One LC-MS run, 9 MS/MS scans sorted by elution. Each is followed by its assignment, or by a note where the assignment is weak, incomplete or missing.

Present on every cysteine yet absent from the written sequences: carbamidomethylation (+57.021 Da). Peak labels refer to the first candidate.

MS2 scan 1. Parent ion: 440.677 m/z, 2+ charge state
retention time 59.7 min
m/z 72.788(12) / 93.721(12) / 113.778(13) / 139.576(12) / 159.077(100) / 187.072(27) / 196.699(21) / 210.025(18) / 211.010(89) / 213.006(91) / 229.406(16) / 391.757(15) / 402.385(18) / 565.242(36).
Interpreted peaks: y_5 = 565.242, b_2 = 187.072, a_2 = 159.077
Peptide: DAEGMSDR 90%
From protein: Sensor histidine kinase CheAY (cheAY, O25153); Taxon: Helicobacter pylori; Observed mass: 879.339 Da; Stretches of unproven order: D1-A2, G4-R8

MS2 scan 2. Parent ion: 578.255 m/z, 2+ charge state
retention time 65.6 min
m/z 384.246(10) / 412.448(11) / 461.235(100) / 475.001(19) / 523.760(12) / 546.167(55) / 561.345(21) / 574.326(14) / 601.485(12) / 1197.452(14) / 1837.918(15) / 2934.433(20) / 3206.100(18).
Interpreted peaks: y_4 = 461.235, y_5 = 574.326
Peptide: EM[Oxidation]M[Oxidation]SAIAQDK 60%; another sequence or form 40%
Observed mass: 1154.495 Da

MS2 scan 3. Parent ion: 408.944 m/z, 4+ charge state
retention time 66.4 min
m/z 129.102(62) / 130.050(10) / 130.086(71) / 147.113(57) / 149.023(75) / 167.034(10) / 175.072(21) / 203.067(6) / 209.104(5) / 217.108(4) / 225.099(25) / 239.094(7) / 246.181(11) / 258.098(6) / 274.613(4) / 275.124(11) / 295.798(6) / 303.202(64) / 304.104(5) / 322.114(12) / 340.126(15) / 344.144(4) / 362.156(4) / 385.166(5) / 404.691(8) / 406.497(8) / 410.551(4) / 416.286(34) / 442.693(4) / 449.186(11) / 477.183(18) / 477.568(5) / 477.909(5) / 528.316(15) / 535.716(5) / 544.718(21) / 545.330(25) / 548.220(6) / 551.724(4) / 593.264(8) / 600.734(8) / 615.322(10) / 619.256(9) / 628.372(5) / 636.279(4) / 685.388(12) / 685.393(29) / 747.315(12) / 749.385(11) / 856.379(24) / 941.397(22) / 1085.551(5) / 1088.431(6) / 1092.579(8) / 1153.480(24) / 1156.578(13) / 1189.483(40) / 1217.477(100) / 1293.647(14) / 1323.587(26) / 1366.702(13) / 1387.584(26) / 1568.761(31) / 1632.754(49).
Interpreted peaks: y_1 = 147.113, y_2 = 246.181, y_3 = 303.202, y_4 = 416.286, y_5 = 545.330, y_7 = 749.385, y_10 = 1085.551, y_11 = 1156.578, y_12 = 1293.647, y_13+++ = 477.568, b_2 = 203.067, b_3 = 340.126, b_4 = 477.183, b_4++ = 239.094, b_5 = 548.220, b_5++ = 274.613, b_6 = 619.256, b_7 = 747.315, b_8++ = 442.693, b_9 = 941.397, b_10 = 1088.431, b_10++ = 544.718, b_11 = 1217.477, b_11+++ = 406.497, b_13 = 1387.584, y_1-H2O = 129.102, y_1-NH3 = 130.086, y_7-CH4SO = 685.388, y_11-CH4SO = 1092.579, y_13-CH4SO = 1366.702, b_3-H2O = 322.114, b_10-H2O++ = 535.716, b_11-CH4SO = 1153.480, b_11-NH3++ = 600.734, b_13-CH4SO = 1323.587, a_2 = 175.072, a_4 = 449.186, a_11 = 1189.483, prec-NH3++++ = 404.691, prec = 1632.754, internal HA = 209.104, internal SH = 225.099, internal HH = 275.124, internal SHH-H2O = 344.144, internal SHH = 362.156
Peptide: DSHHAAQHGM[Oxidation]ELGVK 99%
Observed mass: 1631.747 Da; Stretches of unproven order: D1-S2

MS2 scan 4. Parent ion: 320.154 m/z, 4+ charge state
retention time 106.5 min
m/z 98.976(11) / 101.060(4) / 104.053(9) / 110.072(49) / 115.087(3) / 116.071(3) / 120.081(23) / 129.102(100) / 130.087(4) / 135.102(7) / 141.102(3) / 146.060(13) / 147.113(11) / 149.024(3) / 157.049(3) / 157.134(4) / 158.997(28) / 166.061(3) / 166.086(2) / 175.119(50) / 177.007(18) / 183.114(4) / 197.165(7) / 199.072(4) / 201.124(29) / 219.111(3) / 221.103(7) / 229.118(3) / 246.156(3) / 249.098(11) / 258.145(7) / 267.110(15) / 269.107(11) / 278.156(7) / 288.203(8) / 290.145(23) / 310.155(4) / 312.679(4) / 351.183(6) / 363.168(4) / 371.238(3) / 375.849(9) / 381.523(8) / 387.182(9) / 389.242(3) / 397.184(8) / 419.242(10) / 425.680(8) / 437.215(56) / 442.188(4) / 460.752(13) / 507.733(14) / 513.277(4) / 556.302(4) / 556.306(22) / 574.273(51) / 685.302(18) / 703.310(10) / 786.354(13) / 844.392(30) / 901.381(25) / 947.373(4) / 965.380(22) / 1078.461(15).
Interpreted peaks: y_1 = 175.119, y_2 = 290.145, y_3 = 437.215, y_3++ = 219.111, y_4 = 574.273, y_5 = 703.310, y_6++ = 425.680, y_7 = 965.380, y_8 = 1078.461, y_5-H2O = 685.302, y_6-CH4SO = 786.354, y_7-CH4SO = 901.381, y_7-H2O = 947.373, b_2-NH3 = 183.114, imm M = 104.053, imm H = 110.072, imm F = 120.081
Peptide: AKLDM[Oxidation]EHFDR 99%
From protein: Bifunctional DNA-directed RNA polymerase subunit beta-beta' (rpoBC, O25806); Taxon: Helicobacter pylori; Observed mass: 1276.587 Da; Stretches of unproven order: A1-K2

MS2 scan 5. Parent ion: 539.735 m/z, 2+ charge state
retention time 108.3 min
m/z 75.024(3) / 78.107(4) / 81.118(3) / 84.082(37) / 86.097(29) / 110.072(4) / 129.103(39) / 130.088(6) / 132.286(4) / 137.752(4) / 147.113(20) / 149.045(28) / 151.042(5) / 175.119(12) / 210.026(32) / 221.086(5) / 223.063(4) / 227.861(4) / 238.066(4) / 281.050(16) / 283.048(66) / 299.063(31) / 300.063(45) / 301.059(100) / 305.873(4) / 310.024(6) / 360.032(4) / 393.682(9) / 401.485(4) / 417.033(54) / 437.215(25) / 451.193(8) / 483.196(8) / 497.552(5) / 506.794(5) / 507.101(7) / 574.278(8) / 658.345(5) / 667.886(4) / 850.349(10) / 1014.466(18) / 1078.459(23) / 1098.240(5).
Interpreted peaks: y_1 = 175.119, y_3 = 437.215, y_4 = 574.278, y_6 = 850.349, y_7++ = 483.196, y_7-CH4SO++ = 451.193, prec = 1078.459, imm L/I = 86.097, imm H = 110.072
Peptide: LDM[Oxidation]EHFDR 90%
From protein: Bifunctional DNA-directed RNA polymerase subunit beta-beta' (rpoBC, O25806); Taxon: Helicobacter pylori; Observed mass: 1077.455 Da; Stretches of unproven order: M3-E4, F6-D7

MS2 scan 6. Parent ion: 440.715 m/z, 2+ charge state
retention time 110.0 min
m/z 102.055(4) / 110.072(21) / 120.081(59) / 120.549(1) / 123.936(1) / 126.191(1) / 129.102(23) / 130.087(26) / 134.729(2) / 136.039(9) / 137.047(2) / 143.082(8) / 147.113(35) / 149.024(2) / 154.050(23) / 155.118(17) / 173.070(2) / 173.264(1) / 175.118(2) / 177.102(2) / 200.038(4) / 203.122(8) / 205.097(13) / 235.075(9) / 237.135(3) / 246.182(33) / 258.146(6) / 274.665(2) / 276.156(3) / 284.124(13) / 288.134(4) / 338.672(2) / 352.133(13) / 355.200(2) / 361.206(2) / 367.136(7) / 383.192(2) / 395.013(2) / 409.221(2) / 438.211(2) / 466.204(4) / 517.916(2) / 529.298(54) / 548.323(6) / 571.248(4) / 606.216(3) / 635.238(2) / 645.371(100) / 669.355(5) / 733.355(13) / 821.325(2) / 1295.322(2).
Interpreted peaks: y_1 = 147.113, y_2 = 246.182, y_3 = 361.206, y_5 = 529.298, y_6++ = 338.672, y_7 = 733.355, b_2 = 205.097, b_3 = 352.133, y_1-H2O = 129.102, y_1-NH3 = 130.087, y_7-CH4SO = 669.355, b_3-CH4SO = 288.134, b_6-CH4SO = 571.248, a_2 = 177.102, internal PAD = 284.124, internal PADV = 383.192, imm F = 120.081
Peptide: FGM[Oxidation]PADVK 99%
Observed mass: 879.415 Da; Stretches of unproven order: P4-A5

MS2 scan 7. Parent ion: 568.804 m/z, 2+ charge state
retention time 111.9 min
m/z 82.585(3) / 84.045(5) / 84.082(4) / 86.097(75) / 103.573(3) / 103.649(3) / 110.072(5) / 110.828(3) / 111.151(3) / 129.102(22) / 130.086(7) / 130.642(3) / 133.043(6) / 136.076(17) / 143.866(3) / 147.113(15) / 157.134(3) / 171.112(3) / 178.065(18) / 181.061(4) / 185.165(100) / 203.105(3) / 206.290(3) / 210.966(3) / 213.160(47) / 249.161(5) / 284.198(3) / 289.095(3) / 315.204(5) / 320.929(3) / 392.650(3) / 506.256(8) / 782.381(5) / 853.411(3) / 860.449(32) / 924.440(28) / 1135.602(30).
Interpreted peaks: y_1 = 147.113, y_5 = 506.256, y_8 = 853.411, y_9 = 924.440, b_2 = 213.160, b_3 = 284.198, y_1-H2O = 129.102, y_1-NH3 = 130.086, y_9-CH4SO = 860.449, a_2 = 185.165, internal VA = 171.112, imm K-NH3 = 84.082, imm L/I = 86.097
Peptide: IVASM[Oxidation]LSTGNK 90%
Observed mass: 1135.593 Da; Stretches of unproven order: I1-V2, S4-L6, S7-N10

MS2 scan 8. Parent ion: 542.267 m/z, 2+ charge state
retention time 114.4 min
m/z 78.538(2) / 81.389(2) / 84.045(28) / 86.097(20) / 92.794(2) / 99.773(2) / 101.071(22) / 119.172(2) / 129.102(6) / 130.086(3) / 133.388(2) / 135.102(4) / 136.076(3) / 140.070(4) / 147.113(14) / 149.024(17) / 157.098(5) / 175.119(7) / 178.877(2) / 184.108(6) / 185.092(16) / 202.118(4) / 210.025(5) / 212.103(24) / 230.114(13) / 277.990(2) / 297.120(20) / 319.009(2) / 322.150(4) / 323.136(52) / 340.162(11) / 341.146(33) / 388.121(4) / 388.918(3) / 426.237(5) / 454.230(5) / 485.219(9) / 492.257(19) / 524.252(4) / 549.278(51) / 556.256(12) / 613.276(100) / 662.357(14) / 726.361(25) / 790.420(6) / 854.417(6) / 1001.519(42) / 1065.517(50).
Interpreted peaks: y_1 = 175.119, y_2 = 322.150, y_3 = 485.219, y_4 = 556.256, y_5 = 613.276, y_6 = 726.361, y_7 = 854.417, b_2 = 230.114, y_4-CH4SO = 492.257, y_5-CH4SO = 549.278, y_7-CH4SO = 790.420, b_2-H2O = 212.103, b_3-H2O = 340.162, b_3-NH3 = 341.146, b_4-NH3 = 454.230, a_1 = 101.071, a_2 = 202.118, imm Q-NH3 = 84.045, imm L/I = 86.097, imm Y = 136.076
Peptide: QTQIGAYM[Oxidation]R 99%
Observed mass: 1082.519 Da; Stretches of unproven order: Q1-T2

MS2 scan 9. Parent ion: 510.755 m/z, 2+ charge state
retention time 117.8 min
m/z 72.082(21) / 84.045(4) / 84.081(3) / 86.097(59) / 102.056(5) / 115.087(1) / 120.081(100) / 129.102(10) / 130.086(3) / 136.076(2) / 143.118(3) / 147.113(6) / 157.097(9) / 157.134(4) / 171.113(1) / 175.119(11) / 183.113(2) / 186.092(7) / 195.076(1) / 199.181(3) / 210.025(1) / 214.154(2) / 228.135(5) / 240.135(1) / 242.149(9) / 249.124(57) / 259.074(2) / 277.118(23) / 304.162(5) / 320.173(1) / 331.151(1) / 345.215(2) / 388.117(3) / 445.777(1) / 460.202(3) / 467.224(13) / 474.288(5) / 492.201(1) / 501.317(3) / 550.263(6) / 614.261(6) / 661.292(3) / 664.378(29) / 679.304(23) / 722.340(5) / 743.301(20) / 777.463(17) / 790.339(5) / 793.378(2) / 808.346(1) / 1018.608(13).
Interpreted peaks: y_1 = 147.113, y_6 = 722.340, y_7 = 793.378, b_2 = 157.097, b_3 = 228.135, y_1-NH3 = 130.086, a_2 = 129.102, imm V = 72.082, imm E-H2O = 84.045, imm K-NH3 = 84.081, imm E = 102.056
Peptide: VGAASEVEMK 90%
From protein: Chaperonin GroEL (groEL, P42383); Taxon: Helicobacter pylori; Observed mass: 1019.495 Da; Stretches of unproven order: V1-G2, S5-M9
Likely interfering peptide: AGIIYRPTK [z=2] - b_3 = 242.149, y_3 = 345.215, y_4 = 501.317, y_5 = 664.378, y_6 = 777.463

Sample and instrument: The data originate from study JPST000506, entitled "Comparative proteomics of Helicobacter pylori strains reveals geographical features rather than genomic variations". The sample: organism: Helicobacter pylori. The proteins were cleaved with trypsin.